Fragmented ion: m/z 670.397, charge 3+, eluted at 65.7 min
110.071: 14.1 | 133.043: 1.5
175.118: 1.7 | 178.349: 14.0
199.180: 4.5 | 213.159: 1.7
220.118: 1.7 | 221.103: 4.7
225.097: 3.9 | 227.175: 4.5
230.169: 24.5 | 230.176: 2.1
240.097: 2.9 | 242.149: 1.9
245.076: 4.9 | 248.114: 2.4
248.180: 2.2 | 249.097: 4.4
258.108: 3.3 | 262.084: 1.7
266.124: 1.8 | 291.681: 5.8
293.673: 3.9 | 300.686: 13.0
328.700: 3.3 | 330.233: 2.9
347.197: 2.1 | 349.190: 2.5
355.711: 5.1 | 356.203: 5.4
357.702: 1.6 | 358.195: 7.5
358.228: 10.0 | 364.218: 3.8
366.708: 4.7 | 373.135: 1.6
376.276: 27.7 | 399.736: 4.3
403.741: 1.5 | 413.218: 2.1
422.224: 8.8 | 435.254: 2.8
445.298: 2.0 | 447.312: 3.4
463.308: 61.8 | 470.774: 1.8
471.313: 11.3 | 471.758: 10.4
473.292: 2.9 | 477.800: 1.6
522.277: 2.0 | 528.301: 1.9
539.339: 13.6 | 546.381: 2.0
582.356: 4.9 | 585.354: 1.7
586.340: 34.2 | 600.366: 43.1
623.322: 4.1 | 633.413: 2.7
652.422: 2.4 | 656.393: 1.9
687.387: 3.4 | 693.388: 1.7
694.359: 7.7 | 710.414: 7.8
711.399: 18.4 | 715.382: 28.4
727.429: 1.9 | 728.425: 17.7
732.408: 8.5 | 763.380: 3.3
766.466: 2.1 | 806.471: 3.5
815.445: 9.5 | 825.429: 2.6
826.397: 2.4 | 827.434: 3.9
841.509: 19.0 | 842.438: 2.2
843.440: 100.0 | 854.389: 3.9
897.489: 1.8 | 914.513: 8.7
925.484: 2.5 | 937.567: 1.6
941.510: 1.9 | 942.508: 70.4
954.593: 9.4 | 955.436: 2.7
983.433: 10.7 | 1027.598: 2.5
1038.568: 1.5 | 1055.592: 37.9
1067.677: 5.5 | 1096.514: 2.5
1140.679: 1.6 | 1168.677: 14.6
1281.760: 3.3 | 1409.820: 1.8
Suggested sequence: (tmt)-QLDEQVLLLQHSK(tmt)
Posterior probability: 99%
Modifications: a TMT 6/10/11-plex tag on the N-terminus and a TMT 6/10/11-plex tag on K13; Molecular formula: C84[13C]8H155N21[15N]2O26; Theoretical neutral mass: 2008.1723 Da; Explained intensity: 77%; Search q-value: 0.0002
Fragment matches: b5 843.44, b6 942.51, y2 463.31, y3 600.37, b7 1055.59, b3 586.34, b4 715.38, y1 376.28, whole tag 230.17, y5 841.51, y4-NH3 711.40, y4 728.43, b8 1168.68, immonium H 110.07, y3^2 300.69, b2 471.31, b1 358.23, a5 815.45, y6 954.59, a6 914.51, y4-H2O 710.41, y3-H2O^2 291.68, y7 1067.68, y4-NH3^2 356.20, y4-H2O^2 355.71, internal DE 245.08, y3-H2O 582.36, internal LL 227.18, internal LL-CO 199.18, internal HS 225.10, a4 687.39, internal EQ 258.11, b9 1281.76, a1 330.23, internal EQ-H2O 240.10, b5-H2O 825.43, b6-NH3 925.48, a7 1027.60, y2-H2O 445.30, internal LQ 242.15, b10 1409.82, internal QH 266.12, internal VL 213.16, y6^2 477.80, y6-NH3 937.57, internal DEQ 373.14, a8 1140.68, b7-NH3 1038.57

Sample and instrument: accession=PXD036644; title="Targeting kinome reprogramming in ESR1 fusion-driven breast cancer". Species listed for the study: Homo sapiens and Mus musculus. The sample: material: patient-derived xenograft tumor; clinical group: ER-positive breast cancer; fraction: 05. Proteins were proteolysed with trypsin. Instrument: LTQ Orbitrap (fragmentation by HCD).